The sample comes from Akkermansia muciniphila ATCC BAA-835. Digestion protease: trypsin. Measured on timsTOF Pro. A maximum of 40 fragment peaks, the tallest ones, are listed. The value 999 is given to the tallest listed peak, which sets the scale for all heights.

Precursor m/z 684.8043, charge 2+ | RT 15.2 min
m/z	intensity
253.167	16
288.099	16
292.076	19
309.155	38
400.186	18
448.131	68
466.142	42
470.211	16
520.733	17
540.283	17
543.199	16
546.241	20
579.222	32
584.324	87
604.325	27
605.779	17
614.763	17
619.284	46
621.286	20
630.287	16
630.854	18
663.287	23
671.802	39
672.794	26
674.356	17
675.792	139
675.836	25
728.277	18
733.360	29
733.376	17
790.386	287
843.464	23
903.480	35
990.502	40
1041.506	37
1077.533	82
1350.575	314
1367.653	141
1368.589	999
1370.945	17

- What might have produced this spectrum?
  #1 MC(cam)SSIGENMALR, very strong

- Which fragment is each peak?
  292.08: b2, 448.13: b4-H2O, 466.14: b4, 579.22: b5, 604.33: y5, 619.28: y11²⁺, 675.79: precursor-H2O²⁺, 733.36: y6, 790.39: y7, 903.48: y8, 990.50: y9, 1077.53: y10

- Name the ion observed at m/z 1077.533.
  m/z 1077.533 is identified as y10, representing the last 10 residues (SSIGENMALR), charge 1+.

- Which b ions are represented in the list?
  b2, b4 and b5.

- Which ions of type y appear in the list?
  y5, y6, y7, y8, y9, y10 and y11.